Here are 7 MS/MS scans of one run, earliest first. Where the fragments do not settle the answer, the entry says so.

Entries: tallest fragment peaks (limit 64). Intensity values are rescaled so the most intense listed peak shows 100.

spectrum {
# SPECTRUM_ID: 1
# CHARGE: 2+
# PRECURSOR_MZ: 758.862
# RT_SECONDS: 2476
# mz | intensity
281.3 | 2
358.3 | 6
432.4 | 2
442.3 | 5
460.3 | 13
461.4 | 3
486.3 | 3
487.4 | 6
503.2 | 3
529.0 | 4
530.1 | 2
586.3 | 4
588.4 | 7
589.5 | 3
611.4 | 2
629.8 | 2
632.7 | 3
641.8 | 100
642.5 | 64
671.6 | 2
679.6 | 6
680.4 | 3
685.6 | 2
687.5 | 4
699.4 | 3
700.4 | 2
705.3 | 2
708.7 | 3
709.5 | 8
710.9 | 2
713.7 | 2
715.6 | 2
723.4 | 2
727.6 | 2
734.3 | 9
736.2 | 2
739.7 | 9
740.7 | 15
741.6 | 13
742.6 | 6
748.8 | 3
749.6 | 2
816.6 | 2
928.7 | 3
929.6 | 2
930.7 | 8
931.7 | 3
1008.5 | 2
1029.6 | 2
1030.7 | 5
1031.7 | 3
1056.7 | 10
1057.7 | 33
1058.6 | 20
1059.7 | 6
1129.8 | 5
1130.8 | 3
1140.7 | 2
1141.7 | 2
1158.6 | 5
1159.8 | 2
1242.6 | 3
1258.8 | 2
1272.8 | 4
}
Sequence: SAVEAQNEVTENPK isolated at M+1
P(correct): 85%
Alternative assignments: SAVEAQN[Deamidated]EVTENPK (prob. 5%)
Elemental formula: C62H102N18O26
Explained intensity: 20%
Cleavages seen: 10 of 13
Fragment annotation (first sequence): 358.3 -> y3, 487.4 -> y4, 588.4 -> y5, 687.5 -> y6, 816.6 -> y7, 1058.6 -> y9, 1129.8 -> y10, 1258.8 -> y11, 586.3 -> b6, 700.4 -> b7, 928.7 -> b9, 1029.6 -> b10, 1158.6 -> b11, 1272.8 -> b12, 1140.7 -> b11-H2O, 589.5 -> y5 isotope, 929.6 -> b9 isotope, 1059.7 -> y9 isotope, 1130.8 -> y10 isotope, 1159.8 -> b11 isotope

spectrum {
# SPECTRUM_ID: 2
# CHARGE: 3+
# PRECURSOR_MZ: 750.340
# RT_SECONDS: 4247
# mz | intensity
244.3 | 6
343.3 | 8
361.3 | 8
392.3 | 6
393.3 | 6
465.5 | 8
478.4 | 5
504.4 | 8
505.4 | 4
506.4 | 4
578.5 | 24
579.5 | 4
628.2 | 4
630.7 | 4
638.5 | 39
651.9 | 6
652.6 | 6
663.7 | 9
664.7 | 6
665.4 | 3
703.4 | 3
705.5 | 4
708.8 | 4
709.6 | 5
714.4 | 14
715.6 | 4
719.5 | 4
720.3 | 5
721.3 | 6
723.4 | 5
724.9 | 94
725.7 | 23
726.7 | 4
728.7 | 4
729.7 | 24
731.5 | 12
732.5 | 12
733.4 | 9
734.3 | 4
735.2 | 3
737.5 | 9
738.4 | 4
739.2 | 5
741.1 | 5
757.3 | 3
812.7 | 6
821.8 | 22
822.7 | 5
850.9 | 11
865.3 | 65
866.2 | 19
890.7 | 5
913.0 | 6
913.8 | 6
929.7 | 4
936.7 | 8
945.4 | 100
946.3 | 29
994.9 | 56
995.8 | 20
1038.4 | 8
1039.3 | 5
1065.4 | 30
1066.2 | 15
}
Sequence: C[Propionamide]SVC[Carbamidomethyl]SEPIM[Oxidation]PEPGRDETVR
P(correct): 70%
Alternative assignments: something else (prob. 30%)
Fragment annotation: 504.4 -> y4, 465.5 -> y8 2+, 578.5 -> y10 2+, 821.8 -> y14 2+, 865.3 -> y15 2+, 945.4 -> y16 2+, 994.9 -> y17 2+, 663.7 -> y17 3+, 361.3 -> b3, 737.5 -> b6 or b13 2+, 1038.4 -> y18 2+ or b18 2+

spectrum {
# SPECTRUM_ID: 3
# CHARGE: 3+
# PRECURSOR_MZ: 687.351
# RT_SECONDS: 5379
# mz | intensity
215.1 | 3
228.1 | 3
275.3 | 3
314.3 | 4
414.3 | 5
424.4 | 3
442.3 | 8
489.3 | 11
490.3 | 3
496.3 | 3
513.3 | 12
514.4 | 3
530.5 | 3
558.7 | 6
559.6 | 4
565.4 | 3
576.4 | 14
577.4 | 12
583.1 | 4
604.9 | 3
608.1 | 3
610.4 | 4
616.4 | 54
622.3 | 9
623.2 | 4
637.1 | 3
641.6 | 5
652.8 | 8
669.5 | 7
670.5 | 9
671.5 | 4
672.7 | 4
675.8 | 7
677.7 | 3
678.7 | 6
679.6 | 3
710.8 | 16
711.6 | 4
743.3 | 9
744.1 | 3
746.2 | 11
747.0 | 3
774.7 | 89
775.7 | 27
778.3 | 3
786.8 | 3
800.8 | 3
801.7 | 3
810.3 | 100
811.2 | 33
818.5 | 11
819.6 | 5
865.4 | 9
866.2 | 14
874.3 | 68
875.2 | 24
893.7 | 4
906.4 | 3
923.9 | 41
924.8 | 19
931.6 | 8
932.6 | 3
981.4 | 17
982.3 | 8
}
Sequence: VDVQAGAC[Carbamidomethyl]E[Methyl]GKLELSVDGAK
P(correct): 85%
Alternative assignments: something else (prob. 15%)
Elemental formula: C86H146N24O32S
Explained intensity: 66%
Cleavages seen: 13 of 19
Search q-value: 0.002
Fragment annotation: 275.3 -> y3, 489.3 -> y5, 576.4 -> y6, 818.5 -> y8, 931.6 -> y9, 530.5 -> y10 2+, 710.8 -> y13 2+, 746.2 -> y14 2+, 774.7 -> y15 2+, 810.3 -> y16 2+, 874.3 -> y17 2+, 923.9 -> y18 2+, 616.4 -> y18 3+, 981.4 -> y19 2+, 215.1 -> b2, 314.3 -> b3, 442.3 -> b4, 513.3 -> b5, 565.4 -> b11 2+, 743.3 -> b14 2+, 893.7 -> b17 2+, 424.4 -> b4-H2O, 622.3 -> b12 2+ or y12-NH3 2+, 490.3 -> y5 isotope, 514.4 -> b5 isotope, 819.6 -> y8 isotope, 932.6 -> y9 isotope

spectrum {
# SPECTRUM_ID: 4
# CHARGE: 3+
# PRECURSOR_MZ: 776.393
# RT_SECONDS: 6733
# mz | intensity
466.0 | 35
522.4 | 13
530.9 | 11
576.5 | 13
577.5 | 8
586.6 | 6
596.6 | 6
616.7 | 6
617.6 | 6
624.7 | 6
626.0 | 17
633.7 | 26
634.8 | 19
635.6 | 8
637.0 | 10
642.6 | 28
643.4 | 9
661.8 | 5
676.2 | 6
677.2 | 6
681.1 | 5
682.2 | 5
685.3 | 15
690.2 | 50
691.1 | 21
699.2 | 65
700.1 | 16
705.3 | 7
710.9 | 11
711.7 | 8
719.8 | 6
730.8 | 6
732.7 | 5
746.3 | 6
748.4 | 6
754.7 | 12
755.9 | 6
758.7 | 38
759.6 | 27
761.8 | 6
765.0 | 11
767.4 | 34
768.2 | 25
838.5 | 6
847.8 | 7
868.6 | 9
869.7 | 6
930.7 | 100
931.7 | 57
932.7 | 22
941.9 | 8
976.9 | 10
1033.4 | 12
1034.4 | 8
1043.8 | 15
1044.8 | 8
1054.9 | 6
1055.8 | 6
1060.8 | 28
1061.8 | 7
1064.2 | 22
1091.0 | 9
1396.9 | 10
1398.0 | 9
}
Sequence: SITC[Carbamidomethyl]IHGVWTQ[Deamidated]LPQC[Carbamidomethyl]VAIDK
P(correct): 60%
Alternative assignments: SITC[Carbamidomethyl]IHGVWTQLPQ[Deamidated]C[Carbamidomethyl]VAIDK (prob. 10%); SITC[Carbamidomethyl]IHGVWTQLPQC[Carbamidomethyl]VAIDK isolated at M+1 (prob. 5%); something else (prob. 25%)
Fragment annotation (first sequence): 705.3 -> y6, 930.7 -> y8, 466.0 -> y8 2+, 522.4 -> y9 2+, 676.2 -> y17 3+, 1064.2 -> y18 2+, 642.6 -> b11 2+, 699.2 -> b12 2+, 976.9 -> b17 2+, 1033.4 -> b18 2+, 1091.0 -> b19 2+, 690.2 -> b12-H2O 2+, 868.6 -> b8 or y15-NH3 2+, 931.7 -> y8 isotope

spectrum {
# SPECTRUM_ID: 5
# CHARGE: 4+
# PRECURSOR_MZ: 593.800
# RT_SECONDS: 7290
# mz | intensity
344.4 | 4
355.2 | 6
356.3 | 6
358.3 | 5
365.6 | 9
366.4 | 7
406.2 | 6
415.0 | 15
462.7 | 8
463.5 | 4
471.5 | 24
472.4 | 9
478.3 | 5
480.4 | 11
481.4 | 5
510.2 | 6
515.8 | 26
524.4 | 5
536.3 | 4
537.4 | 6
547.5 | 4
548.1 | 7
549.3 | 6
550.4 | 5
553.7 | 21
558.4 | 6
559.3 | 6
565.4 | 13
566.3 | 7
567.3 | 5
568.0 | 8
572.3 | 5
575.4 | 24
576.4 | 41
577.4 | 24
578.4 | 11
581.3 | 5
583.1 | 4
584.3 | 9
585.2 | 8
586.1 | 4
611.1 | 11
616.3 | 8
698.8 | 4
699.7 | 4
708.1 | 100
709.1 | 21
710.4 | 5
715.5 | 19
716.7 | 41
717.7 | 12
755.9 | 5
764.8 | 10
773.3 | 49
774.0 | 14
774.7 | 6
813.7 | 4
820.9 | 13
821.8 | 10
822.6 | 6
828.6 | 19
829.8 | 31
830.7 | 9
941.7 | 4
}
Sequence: DKDQEVLLQT[Dehydrated]FLDDASPGDKR
P(correct): 65%
Alternative assignments: DKDQEVLLQTFLD[Dehydrated]DASPGDKR (prob. 10%); DKDQEVLLQTFLDD[Dehydrated]ASPGDKR (prob. 10%); something else (prob. 15%)
Fragment annotation (first sequence): 572.3 -> y5, 537.4 -> y10 2+, 611.1 -> y11 2+, 716.7 -> y13 2+, 773.3 -> y14 2+, 515.8 -> y14 3+, 829.8 -> y15 2+, 616.3 -> b5, 715.5 -> b6, 415.0 -> b7 2+, 471.5 -> b8 2+

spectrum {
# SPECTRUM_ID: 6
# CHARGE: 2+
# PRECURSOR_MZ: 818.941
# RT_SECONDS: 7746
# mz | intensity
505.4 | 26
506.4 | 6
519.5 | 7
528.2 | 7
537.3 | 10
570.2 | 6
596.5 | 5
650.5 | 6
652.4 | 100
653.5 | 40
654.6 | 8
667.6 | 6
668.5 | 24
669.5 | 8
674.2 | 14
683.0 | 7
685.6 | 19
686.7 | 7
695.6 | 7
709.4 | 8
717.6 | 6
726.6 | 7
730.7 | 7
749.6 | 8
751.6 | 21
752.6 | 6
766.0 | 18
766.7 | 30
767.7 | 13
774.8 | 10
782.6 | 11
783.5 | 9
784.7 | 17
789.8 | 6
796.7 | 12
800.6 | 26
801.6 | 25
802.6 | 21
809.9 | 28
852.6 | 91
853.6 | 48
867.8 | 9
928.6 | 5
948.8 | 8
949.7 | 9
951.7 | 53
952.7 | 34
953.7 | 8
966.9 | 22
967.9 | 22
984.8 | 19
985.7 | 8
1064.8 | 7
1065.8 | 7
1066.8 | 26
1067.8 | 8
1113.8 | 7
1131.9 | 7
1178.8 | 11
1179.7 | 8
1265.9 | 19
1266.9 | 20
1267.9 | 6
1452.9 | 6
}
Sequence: LASVSNLVTVFENSR isolated at M+1
P(correct): 99%
Elemental formula: C71H118N20O24
Explained intensity: 65%
Cleavages seen: 10 of 14
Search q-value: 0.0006
Fragment annotation: 505.4 -> y4, 652.4 -> y5, 751.6 -> y6, 852.6 -> y7, 951.7 -> y8, 1064.8 -> y9, 1178.8 -> y10, 1265.9 -> y11, 683.0 -> y12 2+, 726.6 -> y13 2+, 685.6 -> b7, 784.7 -> b8, 984.8 -> b10, 1131.9 -> b11, 674.2 -> y12-H2O 2+, 667.6 -> b7-H2O, 668.5 -> b7-NH3, 766.7 -> b8-H2O, 867.8 -> b9-H2O, 1113.8 -> b11-H2O, 809.9 -> precursor-H2O 2+, 506.4 -> y4 isotope, 653.5 -> y5 isotope, 669.5 -> b7-NH3 isotope, 686.7 -> b7 isotope, 752.6 -> y6 isotope, 767.7 -> b8-H2O isotope, 853.6 -> y7 isotope, 952.7 -> y8 isotope, 985.7 -> b10 isotope, 1179.7 -> y10 isotope

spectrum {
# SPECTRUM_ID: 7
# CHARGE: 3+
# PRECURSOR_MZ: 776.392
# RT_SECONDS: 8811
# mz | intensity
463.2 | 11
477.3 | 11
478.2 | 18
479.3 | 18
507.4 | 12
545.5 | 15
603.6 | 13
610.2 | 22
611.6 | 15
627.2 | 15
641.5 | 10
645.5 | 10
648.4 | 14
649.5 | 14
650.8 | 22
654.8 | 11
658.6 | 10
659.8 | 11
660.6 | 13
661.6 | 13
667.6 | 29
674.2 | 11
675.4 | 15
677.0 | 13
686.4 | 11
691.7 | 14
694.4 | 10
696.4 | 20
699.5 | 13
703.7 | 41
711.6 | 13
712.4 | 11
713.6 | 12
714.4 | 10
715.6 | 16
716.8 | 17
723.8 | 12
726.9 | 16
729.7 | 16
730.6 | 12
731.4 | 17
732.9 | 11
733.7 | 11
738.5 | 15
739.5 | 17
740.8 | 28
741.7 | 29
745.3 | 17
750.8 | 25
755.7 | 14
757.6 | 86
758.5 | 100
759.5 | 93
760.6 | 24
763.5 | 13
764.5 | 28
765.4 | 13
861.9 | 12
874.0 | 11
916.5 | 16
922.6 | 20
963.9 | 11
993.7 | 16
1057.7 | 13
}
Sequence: not identified

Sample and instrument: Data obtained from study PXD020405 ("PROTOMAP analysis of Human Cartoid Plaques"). Taxon: Homo sapiens. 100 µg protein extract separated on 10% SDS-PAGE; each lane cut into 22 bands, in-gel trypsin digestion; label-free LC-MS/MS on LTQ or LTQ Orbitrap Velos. The sample: material: carotid atherosclerotic plaque tissue; clinical group: carotid atherosclerosis; method: SDS-PAGE in-gel tryptic digest, label-free LC-MS/MS; fraction: gel band 7. Protease: trypsin. Fragment ions were generated by CID. Fragment masses are of low resolution, good to about 0.5 m/z.